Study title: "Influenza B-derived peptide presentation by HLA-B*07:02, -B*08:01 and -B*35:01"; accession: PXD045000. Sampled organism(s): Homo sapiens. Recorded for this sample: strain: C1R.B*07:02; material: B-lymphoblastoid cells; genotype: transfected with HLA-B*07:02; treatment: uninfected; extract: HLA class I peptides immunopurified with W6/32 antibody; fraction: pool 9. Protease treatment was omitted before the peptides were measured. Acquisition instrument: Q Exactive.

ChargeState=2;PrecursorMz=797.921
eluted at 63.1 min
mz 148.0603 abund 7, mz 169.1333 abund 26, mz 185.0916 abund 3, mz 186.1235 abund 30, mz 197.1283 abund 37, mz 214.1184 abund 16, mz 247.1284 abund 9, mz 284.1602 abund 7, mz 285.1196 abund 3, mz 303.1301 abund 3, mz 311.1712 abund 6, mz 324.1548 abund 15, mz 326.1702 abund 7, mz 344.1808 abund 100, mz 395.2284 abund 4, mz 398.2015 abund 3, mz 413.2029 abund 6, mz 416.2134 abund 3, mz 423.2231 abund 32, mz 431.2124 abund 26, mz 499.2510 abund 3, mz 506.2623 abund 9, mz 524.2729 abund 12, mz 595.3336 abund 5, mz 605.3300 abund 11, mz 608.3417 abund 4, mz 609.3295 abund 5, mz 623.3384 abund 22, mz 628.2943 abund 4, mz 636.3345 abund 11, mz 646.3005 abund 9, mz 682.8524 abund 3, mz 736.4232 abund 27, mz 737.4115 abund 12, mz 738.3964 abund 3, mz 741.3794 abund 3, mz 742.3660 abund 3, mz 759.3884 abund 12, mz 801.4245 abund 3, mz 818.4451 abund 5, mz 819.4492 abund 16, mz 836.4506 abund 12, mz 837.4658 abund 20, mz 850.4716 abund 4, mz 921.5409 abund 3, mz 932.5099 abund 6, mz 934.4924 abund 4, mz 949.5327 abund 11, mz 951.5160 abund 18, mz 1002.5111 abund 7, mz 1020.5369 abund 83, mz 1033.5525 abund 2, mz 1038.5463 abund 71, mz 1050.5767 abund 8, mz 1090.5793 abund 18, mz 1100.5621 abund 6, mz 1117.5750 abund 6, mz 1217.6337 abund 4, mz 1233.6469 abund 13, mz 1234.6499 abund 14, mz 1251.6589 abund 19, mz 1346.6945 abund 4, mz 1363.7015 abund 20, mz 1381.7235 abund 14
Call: NVPPEVTVLTNSPVE (0.99)
Modified residues: none | Molecular formula: C70H115N17O25 | Monoisotopic mass: 1593.8250 Da | Backbone bonds with an ion: 10 of 14 | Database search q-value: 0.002 | From protein: HLA class II histocompatibility antigen, DR alpha chain (HLA-DRA, P01903) | Organism: Homo sapiens | Observed mass: 1593.827 Da | Stretches of unproven order: N1-V2, P4-V6, T7-V8
Ion assignments:
- 148.0603: y1
- 247.1284: y2
- 344.1808: y3
- 431.2124: y4
- 646.3005: y6
- 759.3884: y7
- 1381.7235: y13
- 214.1184: b2
- 311.1712: b3
- 636.3345: b6
- 836.4506: b8
- 949.5327: b9
- 1050.5767: b10
- 1251.6589: b12
- 326.1702: y3-H2O
- 413.2029: y4-H2O
- 628.2943: y6-H2O
- 741.3794: y7-H2O
- 742.3660: y7-NH3
- 1363.7015: y13-H2O
- 818.4451: b8-H2O
- 932.5099: b9-NH3
- 1033.5525: b10-NH3
- 1233.6469: b12-H2O
- 186.1235: a2
- 608.3417: a6
- 921.5409: a9
- 169.1333: VP-CO internal
- 185.0916: SP internal
- 197.1283: VP internal
- 284.1602: SPV internal
- 285.1196: TNS-H2O internal
- 303.1301: TNS internal
- 324.1548: PPE internal
- 398.2015: NSPV internal
- 416.2134: LTNS internal
- 423.2231: VPPE internal
- 524.2729: PPEVT internal
- 623.3384: PPEVTV internal
- 1234.6499: b12-H2O M+1